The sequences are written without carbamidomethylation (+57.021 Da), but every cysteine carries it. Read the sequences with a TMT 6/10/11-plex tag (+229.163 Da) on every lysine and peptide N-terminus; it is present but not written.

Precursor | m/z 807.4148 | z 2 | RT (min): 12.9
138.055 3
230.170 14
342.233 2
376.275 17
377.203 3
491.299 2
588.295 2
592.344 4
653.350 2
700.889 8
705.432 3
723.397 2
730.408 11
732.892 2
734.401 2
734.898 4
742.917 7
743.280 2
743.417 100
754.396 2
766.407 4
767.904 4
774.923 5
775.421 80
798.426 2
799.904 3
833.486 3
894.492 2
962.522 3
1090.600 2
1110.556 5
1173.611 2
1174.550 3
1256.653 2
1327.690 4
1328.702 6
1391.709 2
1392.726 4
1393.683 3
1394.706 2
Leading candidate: M[Oxidation]M[Oxidation]QEQITDK
Confidence: 90%
Modifications: oxidation on M1 and oxidation on M2
Formula: C61[13C]8H118N14[15N]2O23S2
Precursor error: -3.5 ppm
Cleavages seen: 8 of 8
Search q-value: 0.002
Protein's organism: Gallus gallus
Fragment matches:
230.17  tag ion
376.28  y1
377.20  b1
491.30  y2
588.30  b3-CH4SO
592.34  y3
705.43  y4
798.43  p-H2O++
833.49  y5
962.52  y6
1090.60  y7
1174.55  b8-CH4SO

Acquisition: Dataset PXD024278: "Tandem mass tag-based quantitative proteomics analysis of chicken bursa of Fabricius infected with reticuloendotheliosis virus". organism=Gallus gallus. Sample conditions: strain: specific-pathogen-free chicken; material: bursa of Fabricius; fraction: 5. Enzyme used for proteolysis: trypsin. Instrument: Q Exactive Plus (fragmentation by HCD).